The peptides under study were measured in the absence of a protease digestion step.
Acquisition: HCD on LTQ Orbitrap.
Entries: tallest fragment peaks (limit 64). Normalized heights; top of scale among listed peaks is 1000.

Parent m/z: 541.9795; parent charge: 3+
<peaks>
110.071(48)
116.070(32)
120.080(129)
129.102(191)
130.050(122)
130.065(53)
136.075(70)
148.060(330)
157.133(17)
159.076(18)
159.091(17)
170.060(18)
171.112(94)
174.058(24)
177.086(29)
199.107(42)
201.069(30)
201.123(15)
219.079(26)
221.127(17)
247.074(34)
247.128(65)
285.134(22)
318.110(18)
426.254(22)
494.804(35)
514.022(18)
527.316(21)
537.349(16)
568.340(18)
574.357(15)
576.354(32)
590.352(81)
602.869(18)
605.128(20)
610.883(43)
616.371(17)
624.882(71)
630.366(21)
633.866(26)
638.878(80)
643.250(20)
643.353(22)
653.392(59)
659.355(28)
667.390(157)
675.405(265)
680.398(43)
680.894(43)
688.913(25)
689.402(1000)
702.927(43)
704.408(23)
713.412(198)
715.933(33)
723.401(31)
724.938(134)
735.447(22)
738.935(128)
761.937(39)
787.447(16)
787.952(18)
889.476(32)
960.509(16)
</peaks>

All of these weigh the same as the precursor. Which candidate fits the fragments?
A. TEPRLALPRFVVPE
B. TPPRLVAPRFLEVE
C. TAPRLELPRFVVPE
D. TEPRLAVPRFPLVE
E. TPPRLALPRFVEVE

Answer B: TPPRLVAPRFLEVE. Tally of matched b and y ions: 3 for A, 13 for B, 4 for C, 5 for D and 8 for E.

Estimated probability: 0.99
Peak assignments: 148.060 (y1 +E) | 247.128 (y2 +V) | 889.476 (y7) | 960.509 (y8 +A) | 713.412 (y12++) | 761.937 (y13++ +P) | 199.107 (b2 +TP) | 735.447 (b7) | 494.804 (b9++ +PR) | 568.340 (b10++ +F) | 624.882 (b11++ +L) | 689.402 (b12++ +E) | 738.935 (b13++ +V) | 130.050 (y1-H2O) | 704.408 (y12-H2O++) | 616.371 (b11-NH3++) | 680.398 (b12-H2O++) | 680.894 (b12-NH3++) | 171.112 (a2) | 537.349 (internal PRLVA) | 643.353 (internal PRFLE) | 120.080 (immonium F)